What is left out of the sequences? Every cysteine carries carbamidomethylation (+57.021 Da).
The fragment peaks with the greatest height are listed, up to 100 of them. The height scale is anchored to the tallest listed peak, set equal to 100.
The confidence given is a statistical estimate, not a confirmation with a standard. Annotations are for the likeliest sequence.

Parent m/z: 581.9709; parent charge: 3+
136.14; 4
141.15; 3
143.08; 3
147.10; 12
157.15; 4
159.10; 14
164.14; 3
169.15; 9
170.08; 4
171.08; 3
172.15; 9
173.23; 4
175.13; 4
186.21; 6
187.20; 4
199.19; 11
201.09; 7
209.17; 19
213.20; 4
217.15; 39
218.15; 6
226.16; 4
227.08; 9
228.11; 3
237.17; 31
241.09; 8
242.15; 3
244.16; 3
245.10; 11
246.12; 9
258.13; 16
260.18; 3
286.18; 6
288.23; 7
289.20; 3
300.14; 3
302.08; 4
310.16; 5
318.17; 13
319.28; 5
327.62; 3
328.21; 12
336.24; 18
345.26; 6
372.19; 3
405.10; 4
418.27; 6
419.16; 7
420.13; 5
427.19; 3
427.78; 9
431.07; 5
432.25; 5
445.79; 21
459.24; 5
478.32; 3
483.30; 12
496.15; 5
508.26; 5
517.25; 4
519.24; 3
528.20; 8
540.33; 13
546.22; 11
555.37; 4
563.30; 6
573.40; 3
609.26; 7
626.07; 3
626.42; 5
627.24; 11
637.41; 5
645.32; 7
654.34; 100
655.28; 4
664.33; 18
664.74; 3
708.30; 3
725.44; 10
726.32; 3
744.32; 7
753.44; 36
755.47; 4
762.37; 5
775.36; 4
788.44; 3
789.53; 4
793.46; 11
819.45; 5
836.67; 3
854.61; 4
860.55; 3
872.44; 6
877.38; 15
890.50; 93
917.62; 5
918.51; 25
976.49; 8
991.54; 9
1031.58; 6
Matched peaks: y1 +K = 147.10, y3 +VV = 345.26, y4 +S = 432.25, y5 +M = 563.30, y6 +T = 664.33, y7 +E = 793.46, y8 +P = 890.50, y8(2+) = 445.79, y9 +T = 991.54, b2 +HV = 237.17, b3 +V = 336.24, b4 +F = 483.30, b5 +G = 540.33, b6 +N = 654.34, b7 +V = 753.44, b8(2+) +T = 427.78, b3-18 = 318.17, a2 = 209.17, a7 = 725.44, y10(2+) or y5-17 = 546.22, b6 isotope = 655.28
Match: HVVFGNVTPETMSVVK
Posterior probability: 0.99
Alternatives: -
PTMs: none | Molecular formula: C78H126N20O23S | Cleavages seen: 13 of 15 | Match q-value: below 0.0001

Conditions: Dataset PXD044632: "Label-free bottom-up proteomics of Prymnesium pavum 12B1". Sample origin: Prymnesium parvum. Experimental condition: strain: 12B1; material: lyophilized cell pellet; extract: tryptic peptides (urea/SDS lysate). The protease used was trypsin. The mass spectrometer used was Orbitrap Fusion, with HCD as the fragmentation method. Expect fragment mass errors of up to 0.5 m/z.